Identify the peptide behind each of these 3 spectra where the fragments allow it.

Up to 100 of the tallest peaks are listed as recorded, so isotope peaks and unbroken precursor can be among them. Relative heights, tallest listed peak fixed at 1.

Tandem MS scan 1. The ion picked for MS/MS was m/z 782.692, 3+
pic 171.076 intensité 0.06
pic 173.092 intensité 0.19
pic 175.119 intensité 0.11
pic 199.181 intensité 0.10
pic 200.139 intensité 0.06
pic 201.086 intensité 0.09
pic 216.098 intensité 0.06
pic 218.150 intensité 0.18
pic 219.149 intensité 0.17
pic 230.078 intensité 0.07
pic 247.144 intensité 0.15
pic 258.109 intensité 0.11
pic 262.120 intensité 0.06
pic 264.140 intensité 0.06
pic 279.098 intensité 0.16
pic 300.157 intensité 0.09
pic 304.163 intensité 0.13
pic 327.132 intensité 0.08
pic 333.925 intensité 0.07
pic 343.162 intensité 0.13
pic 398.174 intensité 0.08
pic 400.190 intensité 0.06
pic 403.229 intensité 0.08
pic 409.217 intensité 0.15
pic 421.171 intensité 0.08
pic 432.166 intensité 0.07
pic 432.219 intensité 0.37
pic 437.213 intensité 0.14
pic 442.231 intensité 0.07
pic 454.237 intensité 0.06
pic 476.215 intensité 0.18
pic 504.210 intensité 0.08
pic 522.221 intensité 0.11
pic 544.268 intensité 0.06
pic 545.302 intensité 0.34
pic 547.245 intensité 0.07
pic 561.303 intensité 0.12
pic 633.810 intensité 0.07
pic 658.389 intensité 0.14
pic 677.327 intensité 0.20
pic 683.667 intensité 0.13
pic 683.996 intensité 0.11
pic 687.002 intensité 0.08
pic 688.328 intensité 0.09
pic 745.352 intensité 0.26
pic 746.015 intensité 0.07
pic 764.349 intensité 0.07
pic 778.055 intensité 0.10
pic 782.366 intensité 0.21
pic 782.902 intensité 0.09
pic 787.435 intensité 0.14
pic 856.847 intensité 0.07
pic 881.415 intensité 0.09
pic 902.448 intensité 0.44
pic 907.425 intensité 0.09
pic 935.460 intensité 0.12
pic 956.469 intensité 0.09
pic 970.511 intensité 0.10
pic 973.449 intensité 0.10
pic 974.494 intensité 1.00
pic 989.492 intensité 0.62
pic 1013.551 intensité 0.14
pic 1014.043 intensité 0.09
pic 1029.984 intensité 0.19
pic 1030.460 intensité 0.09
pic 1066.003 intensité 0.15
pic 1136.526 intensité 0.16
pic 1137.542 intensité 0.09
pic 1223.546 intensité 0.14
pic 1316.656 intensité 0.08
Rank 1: ATYDAAIAENTSM[Oxidation]SDELIQER via the M+2 peak
Chance of being right: 0.80
Close rivals: ATYDAAIAEN[Deamidated]TSM[Oxidation]SDELIQER via the M+1 peak - 0.20
Precursor neutral mass: 2345.054 Da (M+2 peak)
Peaks accounted for for the leading candidate:
b2	173.092
y1	175.119
int(DAA)	258.109
y2	304.163
int(YDAA)	421.171
y3	432.219
b5-H2O	504.210
b5	522.221
y4	545.302
y5	658.389
b7-H2O	688.328
y6	787.435
y7	902.448
y8	989.492
y9	1136.526
y10	1223.546

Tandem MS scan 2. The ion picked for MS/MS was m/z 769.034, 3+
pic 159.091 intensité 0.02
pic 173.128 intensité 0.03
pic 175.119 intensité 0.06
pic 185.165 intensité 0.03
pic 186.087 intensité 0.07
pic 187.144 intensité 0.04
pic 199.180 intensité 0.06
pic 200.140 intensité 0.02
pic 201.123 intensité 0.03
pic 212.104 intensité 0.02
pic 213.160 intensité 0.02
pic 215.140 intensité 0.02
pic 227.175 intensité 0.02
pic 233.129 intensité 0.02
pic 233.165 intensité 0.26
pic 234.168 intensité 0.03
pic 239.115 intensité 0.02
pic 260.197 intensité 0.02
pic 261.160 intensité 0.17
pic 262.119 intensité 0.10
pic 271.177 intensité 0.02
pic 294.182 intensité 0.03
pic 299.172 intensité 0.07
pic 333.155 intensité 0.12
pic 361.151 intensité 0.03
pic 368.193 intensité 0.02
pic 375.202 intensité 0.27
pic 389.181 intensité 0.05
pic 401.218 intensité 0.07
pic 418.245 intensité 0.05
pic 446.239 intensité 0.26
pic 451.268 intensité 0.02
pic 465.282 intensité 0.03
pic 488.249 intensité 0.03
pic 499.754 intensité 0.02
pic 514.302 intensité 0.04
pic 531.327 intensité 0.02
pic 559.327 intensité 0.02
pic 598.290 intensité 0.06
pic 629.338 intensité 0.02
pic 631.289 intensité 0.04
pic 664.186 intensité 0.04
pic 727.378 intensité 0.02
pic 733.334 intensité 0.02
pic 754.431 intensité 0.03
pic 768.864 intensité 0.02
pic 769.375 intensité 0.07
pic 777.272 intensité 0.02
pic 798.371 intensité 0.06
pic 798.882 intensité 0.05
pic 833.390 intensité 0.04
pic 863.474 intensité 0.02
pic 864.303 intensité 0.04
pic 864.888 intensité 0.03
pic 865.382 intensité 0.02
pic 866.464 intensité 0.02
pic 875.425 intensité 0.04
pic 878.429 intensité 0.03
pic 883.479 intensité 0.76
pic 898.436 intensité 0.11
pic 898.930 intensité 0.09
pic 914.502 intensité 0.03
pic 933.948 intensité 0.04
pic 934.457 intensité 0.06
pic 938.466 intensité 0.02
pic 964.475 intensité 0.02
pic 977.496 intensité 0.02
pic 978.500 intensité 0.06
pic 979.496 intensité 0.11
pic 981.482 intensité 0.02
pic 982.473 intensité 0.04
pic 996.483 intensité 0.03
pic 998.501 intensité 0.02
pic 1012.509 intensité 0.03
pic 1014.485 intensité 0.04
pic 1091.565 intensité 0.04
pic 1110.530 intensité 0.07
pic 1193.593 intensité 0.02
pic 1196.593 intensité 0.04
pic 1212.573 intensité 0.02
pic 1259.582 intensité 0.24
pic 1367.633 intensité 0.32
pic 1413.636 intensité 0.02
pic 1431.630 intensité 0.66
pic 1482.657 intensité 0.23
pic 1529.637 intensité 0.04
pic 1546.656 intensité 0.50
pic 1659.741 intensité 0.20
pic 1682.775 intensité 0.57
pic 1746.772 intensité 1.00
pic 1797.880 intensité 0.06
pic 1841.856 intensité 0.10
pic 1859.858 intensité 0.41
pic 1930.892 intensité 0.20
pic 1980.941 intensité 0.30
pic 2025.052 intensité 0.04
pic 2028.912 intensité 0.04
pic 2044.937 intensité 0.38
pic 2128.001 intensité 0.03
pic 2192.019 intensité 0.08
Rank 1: IFNAISLN[Deamidated]GDNM[Oxidation]N[Deamidated]ERFYIR
Chance of being right: 0.99
Close rivals: none close
PTMs: deamidation on N8, oxidation on M12 and deamidation on N13
Molecular formula: C101H153N27O33S
Bonds covered: 14 of 18
Source protein: Conserved repeat domain protein (Fjoh_3952, A5FCV7)
Precursor neutral mass: 2304.080 Da
Peaks accounted for:
int(IS-CO)	173.128
y1	175.119
int(NA)	186.087
int(IS)	201.123
a2	233.165
a2 iso1	234.168
b2	261.160
int(FN)	262.119
y2-NH3	271.177
int(NAI)	299.172
int(FNA)	333.155
b3	375.202
a4	418.245
b4	446.239
y3	451.268
y7++	499.754
a5	531.327
b5	559.327
y5	754.431
y14-H2O++	864.888
y14-H2O++ iso1	865.382
y6	883.479
y7-NH3	981.482
y7	998.501
y9	1259.582
y11-CH4SO	1367.633
y11	1431.630
y12-CH4SO	1482.657
y12-NH3	1529.637
y12	1546.656
y13	1659.741
y14-CH4SO	1682.775
y14	1746.772
y15-H2O	1841.856
y15	1859.858
y16	1930.892
y17-CH4SO	1980.941
y17	2044.937
y18-CH4SO	2128.001
y18	2192.019

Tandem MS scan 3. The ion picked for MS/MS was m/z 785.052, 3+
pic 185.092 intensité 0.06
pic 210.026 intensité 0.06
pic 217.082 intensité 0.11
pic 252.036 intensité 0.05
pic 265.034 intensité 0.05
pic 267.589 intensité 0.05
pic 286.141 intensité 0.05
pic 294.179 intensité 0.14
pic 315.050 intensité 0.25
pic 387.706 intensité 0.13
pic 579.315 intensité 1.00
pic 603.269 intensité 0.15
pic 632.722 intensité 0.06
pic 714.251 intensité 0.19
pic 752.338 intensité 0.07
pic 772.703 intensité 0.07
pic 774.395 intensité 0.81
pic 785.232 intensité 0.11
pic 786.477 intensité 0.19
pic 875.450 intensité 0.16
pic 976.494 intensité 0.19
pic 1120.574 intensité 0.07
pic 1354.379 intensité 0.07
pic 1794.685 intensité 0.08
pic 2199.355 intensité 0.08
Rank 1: TDATAKPASTTETTTTPAETAASK via the M+1 peak
Chance of being right: 0.60
Close rivals: none close
Precursor neutral mass: 2352.134 Da (M+1 peak)
Peaks accounted for:
b2	217.082
b6-NH3++	286.141
y8++	387.706
y8	774.395
y9	875.450
y10	976.494

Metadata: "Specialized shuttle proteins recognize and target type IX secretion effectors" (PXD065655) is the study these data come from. Sample source (organism): Flavobacterium johnsoniae. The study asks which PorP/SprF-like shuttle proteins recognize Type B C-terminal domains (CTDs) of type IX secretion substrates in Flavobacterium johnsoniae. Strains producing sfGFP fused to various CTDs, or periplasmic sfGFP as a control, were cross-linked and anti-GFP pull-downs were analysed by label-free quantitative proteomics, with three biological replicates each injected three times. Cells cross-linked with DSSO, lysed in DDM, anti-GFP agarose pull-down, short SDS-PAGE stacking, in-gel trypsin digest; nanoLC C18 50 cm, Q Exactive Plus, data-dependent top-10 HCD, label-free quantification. Proteins were proteolysed with trypsin. The data come from Q Exactive Plus. Charge deconvolution was applied to those fragments whose charge was readable.